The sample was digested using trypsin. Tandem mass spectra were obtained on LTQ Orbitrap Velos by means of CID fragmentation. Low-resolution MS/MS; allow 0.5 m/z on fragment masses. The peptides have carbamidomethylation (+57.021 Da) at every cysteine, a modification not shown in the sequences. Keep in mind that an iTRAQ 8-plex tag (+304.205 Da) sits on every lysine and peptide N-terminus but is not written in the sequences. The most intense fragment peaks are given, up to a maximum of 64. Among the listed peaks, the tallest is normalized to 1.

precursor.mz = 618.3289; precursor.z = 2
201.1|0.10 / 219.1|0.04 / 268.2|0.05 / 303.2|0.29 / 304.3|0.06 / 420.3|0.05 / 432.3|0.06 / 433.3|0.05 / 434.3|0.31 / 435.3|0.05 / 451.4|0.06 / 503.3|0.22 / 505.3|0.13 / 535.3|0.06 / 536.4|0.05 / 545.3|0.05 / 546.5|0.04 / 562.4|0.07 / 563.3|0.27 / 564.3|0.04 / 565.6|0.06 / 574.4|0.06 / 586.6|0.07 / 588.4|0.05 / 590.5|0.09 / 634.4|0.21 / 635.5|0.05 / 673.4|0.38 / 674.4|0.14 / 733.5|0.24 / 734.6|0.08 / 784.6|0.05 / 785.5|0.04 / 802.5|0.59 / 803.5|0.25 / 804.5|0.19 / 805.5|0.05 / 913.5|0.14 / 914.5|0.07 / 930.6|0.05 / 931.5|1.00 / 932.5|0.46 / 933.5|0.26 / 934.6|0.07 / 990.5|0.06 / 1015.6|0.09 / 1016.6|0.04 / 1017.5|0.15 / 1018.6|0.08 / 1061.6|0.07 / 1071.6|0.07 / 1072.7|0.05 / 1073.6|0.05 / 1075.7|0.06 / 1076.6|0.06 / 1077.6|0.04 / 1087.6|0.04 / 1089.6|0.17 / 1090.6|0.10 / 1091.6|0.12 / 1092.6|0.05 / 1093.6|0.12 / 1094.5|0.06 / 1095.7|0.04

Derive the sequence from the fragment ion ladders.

Neutral precursor mass: 1234.643 Da, from m/z 618.3289 at charge 2+.

y series, read from the C-terminus, starting from water plus a proton (19.018):
y? 303.2: +284.2 = a gap (could be F + H, or H + M(+15.99), or Q + R, in either order)
y? 432.3: +129.1 = E
y? 503.3: +71.0 = A
y? 673.4: +170.1 = a gap (could be A + V, or G + L/I, in either order)
y? 802.5: +129.1 = E
Last y -> MH+ (whole peptide): 433.2 = E with the terminal +304.21

b ions in order from the N-terminus, measured from a proton (1.007):
b1 434.3: +433.3 = E with the terminal +304.21
b2 563.3: +129.0 = E
b3 634.4: +71.1 = A
b4 733.5: +99.1 = V
b6 933.5: +200.0 = a gap (could be A + E, or L/I + S, or T + V, in either order)
b7 990.5: +57.0 = G
b8 1061.6: +71.1 = A
Difference between MH+ less water and the last b ion: 156.0 = R

The spectrum is assigned to EEAVAEGAR, calculated mass 1234.646 Da.

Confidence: 0.99
Fragment assignments: {"303.2": "y3", "432.3": "y4", "434.3": "b1", "435.3": "b1 M+1", "503.3": "y5", "535.3": "a2", "545.3": "b2-H2O", "563.3": "b2", "564.3": "b2 M+1", "634.4": "b3", "635.5": "b3 M+1", "673.4": "y7", "674.4": "y7 M+1", "733.5": "b4", "734.6": "b4 M+1", "802.5": "y8", "803.5": "y8 M+1", "933.5": "b6", "934.6": "b6 M+1", "990.5": "b7", "1061.6": "b8"}